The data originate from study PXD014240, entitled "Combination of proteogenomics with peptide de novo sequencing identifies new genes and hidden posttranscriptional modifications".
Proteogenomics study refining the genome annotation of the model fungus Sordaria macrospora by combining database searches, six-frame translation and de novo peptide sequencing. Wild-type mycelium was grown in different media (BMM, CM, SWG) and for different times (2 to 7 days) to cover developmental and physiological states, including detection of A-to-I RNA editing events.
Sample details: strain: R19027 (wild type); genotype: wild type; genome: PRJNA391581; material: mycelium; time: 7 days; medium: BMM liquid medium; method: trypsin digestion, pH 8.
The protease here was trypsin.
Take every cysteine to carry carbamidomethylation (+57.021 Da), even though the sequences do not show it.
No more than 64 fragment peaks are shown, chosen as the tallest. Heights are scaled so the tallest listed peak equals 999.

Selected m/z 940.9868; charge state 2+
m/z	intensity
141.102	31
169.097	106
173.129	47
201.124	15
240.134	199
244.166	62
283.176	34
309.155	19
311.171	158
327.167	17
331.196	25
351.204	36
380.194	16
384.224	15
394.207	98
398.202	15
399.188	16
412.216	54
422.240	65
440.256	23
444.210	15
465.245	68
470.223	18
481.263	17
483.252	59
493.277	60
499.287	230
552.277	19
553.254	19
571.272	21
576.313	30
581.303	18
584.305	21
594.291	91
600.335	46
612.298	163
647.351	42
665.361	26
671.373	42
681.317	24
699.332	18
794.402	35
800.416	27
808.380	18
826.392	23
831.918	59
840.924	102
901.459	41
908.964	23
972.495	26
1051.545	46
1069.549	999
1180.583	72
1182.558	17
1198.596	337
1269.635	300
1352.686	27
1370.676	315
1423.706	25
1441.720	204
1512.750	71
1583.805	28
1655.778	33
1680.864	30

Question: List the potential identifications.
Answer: SIPAAATAEPATEATPASPK [almost certain]

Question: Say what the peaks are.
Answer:
ion	m/z
y2	244.166
y3	331.196
y5	499.287
y6	600.335
y7	671.373
y8	800.416
y9	901.459
y10	972.495
y11	1069.549
y12	1198.596
y13	1269.635
y14	1370.676
y15	1441.720
y16	1512.750
y17	1583.805
y18	1680.864
y18^2+	840.924
b2	201.124
b5	440.256
y4-H2O	384.224
y11-H2O	1051.545
y12-H2O	1180.583
y14-H2O	1352.686
y15-H2O	1423.706
y18-H2O^2+	831.918
b4-H2O	351.204
b5-H2O	422.240
b6-H2O	493.277
b8-H2O	665.361
b9-H2O	794.402
a2	173.129
int PA-CO	141.102
int PA	169.097
int PAA	240.134
int PAAA	311.171
int TAEP	399.188
int PATEA	470.223
int PATEAT	571.272